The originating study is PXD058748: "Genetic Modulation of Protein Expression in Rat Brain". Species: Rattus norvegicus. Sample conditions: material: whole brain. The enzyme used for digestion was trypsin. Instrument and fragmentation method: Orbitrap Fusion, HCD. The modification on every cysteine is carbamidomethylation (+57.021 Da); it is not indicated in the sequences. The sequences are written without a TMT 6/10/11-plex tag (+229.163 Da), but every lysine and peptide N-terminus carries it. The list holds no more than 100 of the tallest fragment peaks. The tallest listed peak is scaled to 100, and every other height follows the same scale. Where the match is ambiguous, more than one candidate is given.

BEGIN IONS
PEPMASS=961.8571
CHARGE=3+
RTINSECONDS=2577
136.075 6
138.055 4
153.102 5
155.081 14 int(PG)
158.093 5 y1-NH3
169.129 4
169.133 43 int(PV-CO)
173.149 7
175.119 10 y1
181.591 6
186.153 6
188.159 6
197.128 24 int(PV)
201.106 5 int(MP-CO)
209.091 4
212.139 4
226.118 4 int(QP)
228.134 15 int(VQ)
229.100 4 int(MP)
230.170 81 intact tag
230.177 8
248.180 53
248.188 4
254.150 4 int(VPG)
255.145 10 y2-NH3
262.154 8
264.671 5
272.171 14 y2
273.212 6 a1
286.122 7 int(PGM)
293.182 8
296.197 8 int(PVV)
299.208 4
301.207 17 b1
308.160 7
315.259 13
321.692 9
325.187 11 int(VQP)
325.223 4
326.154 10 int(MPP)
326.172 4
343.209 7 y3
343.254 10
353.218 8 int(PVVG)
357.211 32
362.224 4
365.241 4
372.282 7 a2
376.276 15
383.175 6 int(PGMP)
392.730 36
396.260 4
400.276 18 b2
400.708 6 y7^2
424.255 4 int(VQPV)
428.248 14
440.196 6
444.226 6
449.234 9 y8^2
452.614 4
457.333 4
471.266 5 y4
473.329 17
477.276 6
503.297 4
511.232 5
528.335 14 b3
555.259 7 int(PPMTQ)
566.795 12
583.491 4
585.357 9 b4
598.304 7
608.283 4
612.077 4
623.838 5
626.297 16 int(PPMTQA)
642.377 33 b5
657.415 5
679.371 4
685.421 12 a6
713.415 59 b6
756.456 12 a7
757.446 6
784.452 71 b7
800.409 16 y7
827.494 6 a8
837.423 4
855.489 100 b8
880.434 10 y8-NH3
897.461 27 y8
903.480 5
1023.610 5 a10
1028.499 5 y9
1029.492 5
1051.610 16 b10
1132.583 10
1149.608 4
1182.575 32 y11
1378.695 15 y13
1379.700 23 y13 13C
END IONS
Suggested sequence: AVQGGAAAPVVGAVQPVPGMPPMTQAPR
Estimated confidence: near certain
Could also be: none
Elemental formula: C124[13C]4H212N35[15N]O35S2 | Matched intensity: 67% | Bond coverage: 18 of 27 | Organism: Rattus norvegicus | Measured neutral mass: 2882.549 Da | Residues the ladder does not order: P9-V10, V11-Q15, P16-V17, P18-G19, P22-T24